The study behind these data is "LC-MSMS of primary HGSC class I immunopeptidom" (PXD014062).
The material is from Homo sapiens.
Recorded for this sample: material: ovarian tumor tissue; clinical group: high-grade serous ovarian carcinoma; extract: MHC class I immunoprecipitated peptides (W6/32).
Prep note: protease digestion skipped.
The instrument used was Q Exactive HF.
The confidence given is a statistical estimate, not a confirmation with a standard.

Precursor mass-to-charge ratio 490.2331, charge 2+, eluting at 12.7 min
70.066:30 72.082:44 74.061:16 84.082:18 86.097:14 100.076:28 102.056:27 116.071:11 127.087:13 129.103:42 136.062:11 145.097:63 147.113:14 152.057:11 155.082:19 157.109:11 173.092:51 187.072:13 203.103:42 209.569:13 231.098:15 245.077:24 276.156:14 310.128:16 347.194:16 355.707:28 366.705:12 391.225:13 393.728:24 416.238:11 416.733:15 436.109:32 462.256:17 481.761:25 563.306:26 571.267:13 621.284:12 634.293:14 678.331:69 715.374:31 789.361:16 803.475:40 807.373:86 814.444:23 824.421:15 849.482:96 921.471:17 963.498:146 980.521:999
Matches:
* ATEDTSVEK - very high, 99%
Theoretical neutral mass: 978.4506 Da
Precursor mass error: +1.1 ppm
Explained intensity: 22%
Bonds covered: 6 of 8
Observed mass: 978.452 Da
Fragment matches: 72.082 -> V immonium; 74.061 -> T immonium; 84.082 -> K-NH3 immonium; 102.056 -> E immonium; 129.103 -> y1-H2O; 145.097 -> a2; 147.113 -> y1; 155.082 -> b2-H2O; 173.092 -> b2; 276.156 -> y2; 462.256 -> y4; 563.306 -> y5; 678.331 -> y6; 789.361 -> y7-H2O; 807.373 -> y7